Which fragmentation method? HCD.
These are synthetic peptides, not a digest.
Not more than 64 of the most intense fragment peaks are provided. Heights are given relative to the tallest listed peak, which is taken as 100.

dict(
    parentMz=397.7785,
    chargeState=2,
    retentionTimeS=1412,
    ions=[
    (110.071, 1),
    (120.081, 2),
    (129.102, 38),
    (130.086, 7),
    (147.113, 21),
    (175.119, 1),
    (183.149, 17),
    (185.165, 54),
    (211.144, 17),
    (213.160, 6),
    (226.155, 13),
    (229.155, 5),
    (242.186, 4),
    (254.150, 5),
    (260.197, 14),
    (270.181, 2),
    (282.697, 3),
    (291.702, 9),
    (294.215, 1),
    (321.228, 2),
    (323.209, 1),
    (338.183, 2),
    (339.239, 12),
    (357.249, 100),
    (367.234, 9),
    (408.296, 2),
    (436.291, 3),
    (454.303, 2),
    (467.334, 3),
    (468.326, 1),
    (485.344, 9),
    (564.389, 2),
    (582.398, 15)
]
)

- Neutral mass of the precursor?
  Mass (neutral) 793.542 Da, computed as (m/z − 1.00728) × 2.

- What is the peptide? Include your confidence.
  VLPKPLK
Conf.: confident, 99%

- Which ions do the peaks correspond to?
  y1-H2O at 129.102, y1-NH3 at 130.086, y1 at 147.113, a2 at 185.165, b4-NH3²⁺ at 211.144, b2 at 213.160, internal PK at 226.155, y2-H2O at 242.186, y2 at 260.197, y5²⁺ at 291.702, internal PKP at 323.209, y3-H2O at 339.239, y3 at 357.249, internal LPKP at 436.291, y4-H2O at 467.334, y4 at 485.344, y5 at 582.398

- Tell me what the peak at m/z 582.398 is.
  At m/z 582.398 the ion is y5, which denotes the last 5 residues (PKPLK), charge 1+.

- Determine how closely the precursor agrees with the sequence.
  The mass error is -0.1 ppm, as the calculated m/z is 397.7786.

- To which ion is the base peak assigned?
  The ion at m/z 357.249 is y3, corresponding to the last 3 residues (PLK), charge 1+.